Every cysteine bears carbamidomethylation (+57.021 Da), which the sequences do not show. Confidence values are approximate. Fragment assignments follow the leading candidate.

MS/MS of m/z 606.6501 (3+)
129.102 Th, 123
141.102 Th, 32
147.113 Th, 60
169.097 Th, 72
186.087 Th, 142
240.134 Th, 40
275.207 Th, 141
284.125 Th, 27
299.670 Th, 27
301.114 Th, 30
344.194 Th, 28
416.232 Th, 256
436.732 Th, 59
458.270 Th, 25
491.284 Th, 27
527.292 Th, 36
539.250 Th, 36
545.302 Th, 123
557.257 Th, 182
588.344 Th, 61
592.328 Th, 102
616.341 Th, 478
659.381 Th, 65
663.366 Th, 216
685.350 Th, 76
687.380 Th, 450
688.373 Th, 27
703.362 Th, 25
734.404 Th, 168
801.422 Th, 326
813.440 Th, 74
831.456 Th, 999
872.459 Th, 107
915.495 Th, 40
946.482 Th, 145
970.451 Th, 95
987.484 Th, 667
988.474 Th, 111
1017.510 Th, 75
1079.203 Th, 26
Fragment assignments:
  147.11 y1+ +K
  275.21 y2+ +K
  491.28 y4+ +TD
  592.33 y5+ +T
  663.37 y6+ +A
  734.40 y7+ +A
  831.46 y8+ +P
  416.23 y8++
  946.48 y9+ +D
  458.27 b4+
  545.30 b5+ +S
  616.34 b6+ +A
  687.38 b7+ +A
  344.19 b7++
  801.42 b8+ +N
  872.46 b9+ +A
  436.73 b9++
  987.48 b10+ +D
  129.10 y1-H2O+
  813.44 y8-H2O+
  527.29 b5-H2O+
  299.67 b6-H2O++
  970.45 b10-NH3+
  588.34 a6+
  659.38 a7+
  141.10 internal-PA-CO
  169.10 internal-PA
  186.09 internal-AN
  240.13 internal-PAA
  284.13 internal-ADP
  301.11 internal-NAD
  557.26 internal-PAATTD
Likeliest peptide: RLSTSAANADPAATTDKK
ID confidence: very strong, 99%
Modifications: none | Chemical formula: C74H128N24O29 | Explained intensity: 93% | Bonds covered: 13 of 17 | Measured neutral mass: 1816.928 Da | Order not fixed by the main ion series: R1-T4, T15-D16

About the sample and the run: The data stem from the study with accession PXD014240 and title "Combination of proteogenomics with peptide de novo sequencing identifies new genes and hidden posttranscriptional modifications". Source organism: Sordaria macrospora. The sample: strain: R19027 (wild type); genotype: wild type; genome: PRJNA391581; material: mycelium; time: 7 days; medium: BMM liquid medium; method: trypsin digestion, pH 8. Proteolysis was carried out with trypsin.